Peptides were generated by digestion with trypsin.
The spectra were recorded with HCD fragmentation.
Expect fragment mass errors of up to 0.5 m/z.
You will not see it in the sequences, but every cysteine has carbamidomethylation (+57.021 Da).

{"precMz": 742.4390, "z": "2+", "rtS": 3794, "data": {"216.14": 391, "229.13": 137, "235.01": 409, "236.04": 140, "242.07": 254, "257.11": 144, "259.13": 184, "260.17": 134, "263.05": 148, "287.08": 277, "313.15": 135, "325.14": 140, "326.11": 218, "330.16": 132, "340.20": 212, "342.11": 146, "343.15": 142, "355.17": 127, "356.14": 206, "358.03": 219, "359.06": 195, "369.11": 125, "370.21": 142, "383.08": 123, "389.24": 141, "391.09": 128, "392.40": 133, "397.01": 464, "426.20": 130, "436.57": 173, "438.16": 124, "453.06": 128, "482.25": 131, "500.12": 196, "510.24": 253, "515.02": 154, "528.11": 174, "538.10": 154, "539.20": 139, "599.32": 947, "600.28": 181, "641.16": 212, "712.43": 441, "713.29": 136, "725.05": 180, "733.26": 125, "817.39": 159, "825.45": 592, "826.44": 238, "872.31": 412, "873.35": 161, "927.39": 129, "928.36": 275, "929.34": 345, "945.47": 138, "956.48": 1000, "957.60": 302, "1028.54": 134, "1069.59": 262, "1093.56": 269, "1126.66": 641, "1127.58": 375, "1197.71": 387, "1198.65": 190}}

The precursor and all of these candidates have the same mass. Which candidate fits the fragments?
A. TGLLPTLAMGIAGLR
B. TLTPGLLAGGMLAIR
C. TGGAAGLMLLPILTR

Selected: C, TGGAAGLMLLPILTR.

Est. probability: 99%
Assigned peaks: 216.14 (b3) | 259.13 (a4 or y2-NH3) | 287.08 (b4) | 330.16 (a5) | 340.20 (b5-H2O) | 358.03 (b5) | 389.24 (y3) | 510.24 (b7-H2O) | 528.11 (b7) | 599.32 (y5) | 600.28 (y5 isotope) | 641.16 (b8-H2O) | 712.43 (y6) | 713.29 (y6 isotope) | 733.26 (precursor-H2O++) | 825.45 (y7) | 826.44 (y7 isotope) | 956.48 (y8) | 957.60 (y8 isotope) | 1069.59 (y9) | 1126.66 (y10) | 1127.58 (y10 isotope) | 1197.71 (y11) | 1198.65 (y11 isotope)